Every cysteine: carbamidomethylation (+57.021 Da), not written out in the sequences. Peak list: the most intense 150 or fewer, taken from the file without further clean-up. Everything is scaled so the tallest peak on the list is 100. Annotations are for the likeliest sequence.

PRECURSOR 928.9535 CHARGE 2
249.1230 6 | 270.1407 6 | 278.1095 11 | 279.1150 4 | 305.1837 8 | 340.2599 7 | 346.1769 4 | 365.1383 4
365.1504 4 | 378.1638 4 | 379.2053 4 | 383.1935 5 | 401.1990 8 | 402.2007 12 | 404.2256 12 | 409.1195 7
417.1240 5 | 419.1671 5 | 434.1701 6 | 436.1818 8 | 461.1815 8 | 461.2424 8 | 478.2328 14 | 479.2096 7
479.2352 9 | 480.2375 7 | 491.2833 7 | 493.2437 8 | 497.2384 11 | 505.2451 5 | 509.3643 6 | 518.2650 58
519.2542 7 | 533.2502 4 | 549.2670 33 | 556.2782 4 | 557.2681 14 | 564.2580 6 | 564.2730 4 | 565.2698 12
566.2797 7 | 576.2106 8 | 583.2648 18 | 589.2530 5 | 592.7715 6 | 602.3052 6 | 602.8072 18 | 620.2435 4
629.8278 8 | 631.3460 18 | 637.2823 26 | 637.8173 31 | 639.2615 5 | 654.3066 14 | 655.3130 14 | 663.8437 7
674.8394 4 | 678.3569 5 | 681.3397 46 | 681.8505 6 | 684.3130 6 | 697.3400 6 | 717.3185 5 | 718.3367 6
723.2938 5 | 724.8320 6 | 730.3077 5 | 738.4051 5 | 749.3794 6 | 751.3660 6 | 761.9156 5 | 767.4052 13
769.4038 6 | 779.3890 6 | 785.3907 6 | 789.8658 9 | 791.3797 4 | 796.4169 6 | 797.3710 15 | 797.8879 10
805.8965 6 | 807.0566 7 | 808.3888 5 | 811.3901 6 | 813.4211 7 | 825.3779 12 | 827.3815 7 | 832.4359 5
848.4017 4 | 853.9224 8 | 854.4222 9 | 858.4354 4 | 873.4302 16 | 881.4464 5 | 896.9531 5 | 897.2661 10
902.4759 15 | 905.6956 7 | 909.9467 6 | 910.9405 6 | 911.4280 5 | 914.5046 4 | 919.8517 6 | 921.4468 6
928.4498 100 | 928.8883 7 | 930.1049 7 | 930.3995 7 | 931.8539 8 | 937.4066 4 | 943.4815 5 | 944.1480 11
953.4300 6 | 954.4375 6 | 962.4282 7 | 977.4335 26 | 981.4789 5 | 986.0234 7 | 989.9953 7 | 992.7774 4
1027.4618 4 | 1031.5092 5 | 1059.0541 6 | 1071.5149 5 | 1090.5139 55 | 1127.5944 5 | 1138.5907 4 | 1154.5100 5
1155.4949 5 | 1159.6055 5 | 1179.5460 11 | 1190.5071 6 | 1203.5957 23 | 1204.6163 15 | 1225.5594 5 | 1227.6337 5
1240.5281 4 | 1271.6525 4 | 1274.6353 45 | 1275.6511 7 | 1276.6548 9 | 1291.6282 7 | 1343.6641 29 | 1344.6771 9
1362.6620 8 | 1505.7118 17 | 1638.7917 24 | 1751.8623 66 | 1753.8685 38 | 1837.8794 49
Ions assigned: y5 = 583.2648; y6 = 654.3066; y7 = 767.4052; b5 = 557.2681; b7 = 848.4017; b8 = 977.4335; b9 = 1090.5139; b10 = 1203.5957; b10²⁺ = 602.3052; b11 = 1274.6353; b11²⁺ = 637.8173; b12²⁺ = 681.3397; b14 = 1638.7917; b15 = 1751.8623; y4-H2O = 478.2328; y4-NH3 = 479.2096; y5-H2O = 565.2698; y6-NH3 = 637.2823; y7-H2O = 749.3794; b12-H2O = 1343.6641; b14-NH3²⁺ = 811.3901; internal-ASYN = 436.1818; y4-H2O isotope = 479.2352; b12-H2O isotope = 1344.6771
Best candidate: RSSPEYQELLASYNIS (almost certain)
Modifications: none | Calculated monoisotopic mass: 1855.8952 Da | Matched intensity: 31% | Cleavages seen: 9 of 15 | Source protein: NADH-quinone oxidoreductase subunit B (nuoB, A5FKI9) | Location: 167-182
Probable co-eluting peptide: LADTYLM[Oxidation]EAEALGGTGAR (2+, m/z 927.94): y4 = 404.2256; y6 = 518.2650; b8 = 953.4300; y11 = 1031.5092; y13 = 1291.6282

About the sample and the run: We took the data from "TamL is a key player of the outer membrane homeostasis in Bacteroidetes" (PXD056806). The biological material was derived from Flavobacterium johnsoniae. Sample details: medium: CYE medium. Proteolytic enzyme: trypsin. MS/MS acquired on timsTOF Pro.